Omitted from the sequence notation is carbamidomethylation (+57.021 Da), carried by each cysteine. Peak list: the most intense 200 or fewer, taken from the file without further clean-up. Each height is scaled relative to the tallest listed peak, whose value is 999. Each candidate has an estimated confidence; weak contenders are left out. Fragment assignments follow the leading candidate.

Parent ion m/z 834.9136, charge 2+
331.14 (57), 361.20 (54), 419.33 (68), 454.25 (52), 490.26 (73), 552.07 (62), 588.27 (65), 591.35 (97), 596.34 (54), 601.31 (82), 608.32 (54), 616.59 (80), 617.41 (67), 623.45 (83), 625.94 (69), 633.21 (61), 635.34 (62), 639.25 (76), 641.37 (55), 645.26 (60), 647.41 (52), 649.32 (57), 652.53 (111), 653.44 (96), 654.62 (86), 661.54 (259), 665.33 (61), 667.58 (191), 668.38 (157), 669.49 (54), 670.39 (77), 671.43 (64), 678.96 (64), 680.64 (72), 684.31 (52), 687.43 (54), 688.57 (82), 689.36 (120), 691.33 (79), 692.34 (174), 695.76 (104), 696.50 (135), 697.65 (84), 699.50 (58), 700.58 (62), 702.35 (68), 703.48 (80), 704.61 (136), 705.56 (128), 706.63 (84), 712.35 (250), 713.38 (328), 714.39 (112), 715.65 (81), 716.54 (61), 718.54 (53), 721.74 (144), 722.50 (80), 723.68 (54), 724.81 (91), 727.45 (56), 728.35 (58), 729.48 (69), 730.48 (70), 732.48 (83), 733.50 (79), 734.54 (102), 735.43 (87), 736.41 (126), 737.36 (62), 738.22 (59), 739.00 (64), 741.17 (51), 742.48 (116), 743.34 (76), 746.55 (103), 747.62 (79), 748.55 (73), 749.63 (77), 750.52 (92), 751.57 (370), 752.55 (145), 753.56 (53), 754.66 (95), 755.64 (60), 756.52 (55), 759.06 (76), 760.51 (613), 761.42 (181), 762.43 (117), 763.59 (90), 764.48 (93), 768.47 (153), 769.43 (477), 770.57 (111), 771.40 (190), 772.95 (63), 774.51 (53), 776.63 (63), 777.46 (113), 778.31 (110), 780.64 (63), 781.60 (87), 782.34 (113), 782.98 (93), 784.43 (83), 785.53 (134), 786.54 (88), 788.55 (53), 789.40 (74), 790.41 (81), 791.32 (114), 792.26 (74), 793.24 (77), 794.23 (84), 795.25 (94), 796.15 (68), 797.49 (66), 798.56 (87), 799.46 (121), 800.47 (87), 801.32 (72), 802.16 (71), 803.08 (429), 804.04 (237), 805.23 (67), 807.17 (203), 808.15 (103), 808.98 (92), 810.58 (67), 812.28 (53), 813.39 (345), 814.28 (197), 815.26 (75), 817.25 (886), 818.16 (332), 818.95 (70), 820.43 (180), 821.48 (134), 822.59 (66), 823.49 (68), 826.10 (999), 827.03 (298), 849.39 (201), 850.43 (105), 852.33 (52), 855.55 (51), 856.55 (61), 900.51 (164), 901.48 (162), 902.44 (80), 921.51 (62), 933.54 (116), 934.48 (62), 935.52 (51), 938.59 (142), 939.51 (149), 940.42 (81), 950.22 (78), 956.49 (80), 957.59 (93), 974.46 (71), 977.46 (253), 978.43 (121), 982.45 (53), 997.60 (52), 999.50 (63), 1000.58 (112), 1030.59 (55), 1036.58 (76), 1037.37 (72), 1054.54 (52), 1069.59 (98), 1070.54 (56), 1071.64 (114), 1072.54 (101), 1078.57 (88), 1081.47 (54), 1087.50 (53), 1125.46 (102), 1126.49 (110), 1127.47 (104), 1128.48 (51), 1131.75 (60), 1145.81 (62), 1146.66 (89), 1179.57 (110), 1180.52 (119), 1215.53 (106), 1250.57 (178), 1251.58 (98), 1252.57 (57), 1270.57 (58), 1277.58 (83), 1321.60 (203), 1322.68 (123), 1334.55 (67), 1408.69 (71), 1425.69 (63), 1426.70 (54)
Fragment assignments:
419.33	y(4)+
490.26	y(5)+
591.35	y(6)+
692.34	y(7)+
820.43	y(8)+
933.54	y(9)+
665.33	b(7)+
736.41	b(8)+
849.39	b(9)+
977.46	b(10)+
1078.57	b(11)+
1179.57	b(12)+
1250.57	b(13)+
1321.60	b(14)+
1408.69	b(15)+
769.43	b(16)++
826.10	precursor-H2O++
737.36	b(8)+ isotope
850.43	b(9)+ isotope
934.48	y(9)+ isotope
978.43	b(10)+ isotope
1251.58	b(13)+ isotope
1322.68	b(14)+ isotope
Leading candidate: HSPAGSQALQTTAASEL
Certainty: 99%
Formula: C69H113N21O27; Mass error: +0.7 ppm; Backbone bonds with an ion: 10 of 16; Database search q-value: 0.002; Peptide ends: one end was not made by the enzyme; Residues whose order the peaks leave open: H1-Q7

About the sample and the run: The sample: run type: standard; material: synthetic tryptic peptide pool. Which instrument and fragmentation? Orbitrap Fusion ETD and CID. Low-resolution MS/MS; allow 0.5 m/z on fragment masses. These are synthetic peptides, not a digest.